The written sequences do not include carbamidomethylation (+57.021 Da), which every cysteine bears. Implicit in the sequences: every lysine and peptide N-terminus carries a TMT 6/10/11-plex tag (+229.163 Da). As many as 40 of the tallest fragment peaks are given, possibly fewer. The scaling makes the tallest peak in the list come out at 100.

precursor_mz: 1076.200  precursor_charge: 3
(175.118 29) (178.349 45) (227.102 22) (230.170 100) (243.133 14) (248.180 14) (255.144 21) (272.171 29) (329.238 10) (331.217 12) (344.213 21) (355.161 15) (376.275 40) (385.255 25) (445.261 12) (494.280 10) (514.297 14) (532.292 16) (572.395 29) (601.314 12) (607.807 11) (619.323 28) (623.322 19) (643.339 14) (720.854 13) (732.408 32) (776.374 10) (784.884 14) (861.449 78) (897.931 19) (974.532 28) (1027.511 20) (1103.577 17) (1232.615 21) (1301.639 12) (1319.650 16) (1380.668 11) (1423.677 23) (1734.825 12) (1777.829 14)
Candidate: NTSSLELEESLPEQPETGRQEEELPR, secure, 99%
Molecular formula: C132[13C]4H221N36[15N]O53; Theoretical neutral mass: 3225.5840 Da; Share of listed intensity explained: 75%; Bond coverage: 19 of 25; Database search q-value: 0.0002; Taxon: Homo sapiens; Precursor neutral mass: 3225.578 Da
Assignments: 175.118: y1, 272.171: y2, 385.255: y3, 514.297: y4, 643.339: y5, 607.807: y10^2, 720.854: y12^2, 784.884: y13^2, 897.931: y15^2, 344.213: b1, 445.261: b2, 532.292: b3, 619.323: b4, 732.408: b5, 861.449: b6, 974.532: b7, 1103.577: b8, 1232.615: b9, 1319.650: b10, 255.144: y2-17, 1423.677: y12-17, 776.374: y13-17^2, 1777.829: y15-17, 601.314: b4-18, 1301.639: b10-18, 227.102: int. PE, 243.133: int. LE, 355.161: int. PEQ, 230.170: whole tag

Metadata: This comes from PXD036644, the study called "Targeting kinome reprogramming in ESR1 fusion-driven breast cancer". Species in the dataset: Homo sapiens and Mus musculus. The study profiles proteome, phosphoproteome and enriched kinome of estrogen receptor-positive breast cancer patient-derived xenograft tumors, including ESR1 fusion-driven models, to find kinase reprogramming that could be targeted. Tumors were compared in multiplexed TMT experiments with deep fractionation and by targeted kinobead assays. Conditions of this sample: material: patient-derived xenograft tumor; clinical group: ER-positive breast cancer; fraction: 04. Protease for the digest: trypsin. Acquired on LTQ Orbitrap with HCD.